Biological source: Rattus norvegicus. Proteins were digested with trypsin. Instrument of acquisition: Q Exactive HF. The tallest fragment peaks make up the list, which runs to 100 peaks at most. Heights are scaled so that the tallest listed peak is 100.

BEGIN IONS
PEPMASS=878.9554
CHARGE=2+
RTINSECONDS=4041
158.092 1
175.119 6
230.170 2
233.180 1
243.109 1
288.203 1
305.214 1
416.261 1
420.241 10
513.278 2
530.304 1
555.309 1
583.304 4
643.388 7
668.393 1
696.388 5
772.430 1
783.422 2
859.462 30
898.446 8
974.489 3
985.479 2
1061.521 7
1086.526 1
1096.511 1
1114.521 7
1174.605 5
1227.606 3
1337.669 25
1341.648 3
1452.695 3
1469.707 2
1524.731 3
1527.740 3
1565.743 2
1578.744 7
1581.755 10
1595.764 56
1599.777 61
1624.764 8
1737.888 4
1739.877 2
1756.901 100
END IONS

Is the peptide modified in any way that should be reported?
Yes. What should be reported: a TMTpro tag on the N-terminus.

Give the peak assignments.
175.119 y1, 288.203 y2, 416.261 y3, 530.304 y4, 643.388 y5, 772.430 y6, 859.462 y7, 974.489 y8, 1061.521 y9, 1174.605 y10, 1337.669 y11, 420.241 b1, 583.304 b2, 696.388 b3, 783.422 b4, 898.446 b5, 985.479 b6, 1114.521 b7, 1227.606 b8, 1341.648 b9, 1469.707 b10, 158.092 y1-NH3, 513.278 y4-NH3, 1096.511 b7-H2O, 555.309 a2, 668.393 a3, 1086.526 a7, 1756.901 prec, 305.214 tag ion

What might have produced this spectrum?
  (tmtpro)-DYLSDSELNQLR, probability 0.99

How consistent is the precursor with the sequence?
The calculated m/z is 878.9555, so the error is -0.1 ppm.